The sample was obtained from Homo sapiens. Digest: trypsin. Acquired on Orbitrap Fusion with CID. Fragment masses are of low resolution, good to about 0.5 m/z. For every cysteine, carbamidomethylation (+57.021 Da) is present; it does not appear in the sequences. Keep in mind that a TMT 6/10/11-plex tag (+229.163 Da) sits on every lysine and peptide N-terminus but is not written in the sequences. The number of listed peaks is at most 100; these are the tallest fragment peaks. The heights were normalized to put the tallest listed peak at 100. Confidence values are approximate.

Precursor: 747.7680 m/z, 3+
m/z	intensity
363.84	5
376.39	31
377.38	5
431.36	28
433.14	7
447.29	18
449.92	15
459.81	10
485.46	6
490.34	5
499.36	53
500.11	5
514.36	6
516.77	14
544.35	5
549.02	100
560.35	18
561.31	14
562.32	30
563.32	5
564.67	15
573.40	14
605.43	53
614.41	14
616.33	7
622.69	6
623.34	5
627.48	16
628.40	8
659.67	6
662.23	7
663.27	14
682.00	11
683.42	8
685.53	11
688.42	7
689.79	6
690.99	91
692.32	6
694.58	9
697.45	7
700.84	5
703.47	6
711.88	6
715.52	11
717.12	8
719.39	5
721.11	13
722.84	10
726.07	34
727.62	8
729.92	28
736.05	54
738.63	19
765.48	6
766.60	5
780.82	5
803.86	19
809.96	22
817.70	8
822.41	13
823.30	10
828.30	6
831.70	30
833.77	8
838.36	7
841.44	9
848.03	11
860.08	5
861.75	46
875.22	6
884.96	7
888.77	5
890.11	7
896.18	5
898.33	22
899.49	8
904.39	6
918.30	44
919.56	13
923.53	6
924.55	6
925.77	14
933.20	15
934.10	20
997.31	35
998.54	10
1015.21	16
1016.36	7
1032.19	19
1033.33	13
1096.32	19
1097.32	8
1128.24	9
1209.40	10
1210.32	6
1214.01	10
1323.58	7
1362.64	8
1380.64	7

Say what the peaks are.
y1: 376.39
y2: 447.29
y3: 562.32
y4: 663.27
y6²⁺: 431.36
y7: 918.30
y7²⁺: 459.81
y8: 1032.19
y8²⁺: 516.77
y9²⁺: 573.40
y10²⁺: 622.69
y12²⁺: 700.84
b5: 726.07
b6: 841.44
b7: 898.33
b8: 997.31
b8²⁺: 499.36
b9: 1096.32
b9²⁺: 549.02
b10: 1209.40
b10²⁺: 605.43
b11: 1323.58
b11²⁺: 662.23
b12: 1380.64
b12²⁺: 690.99
b17²⁺: 933.20
b12-H2O: 1362.64
b12-H2O²⁺: 682.00
y1 M+1: 377.38
y3 M+1: 563.32
b7 M+1: 899.49
y8 M+1: 1033.33
b9 M+1: 1097.32
b10 M+1: 1210.32

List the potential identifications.
NAVLVDGVVLNGPTTDAK [almost certain]

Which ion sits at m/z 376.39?
m/z 376.39 is identified as y1, representing the last residue (K), charge 1+.

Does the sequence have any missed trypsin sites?
Missed cleavages: none.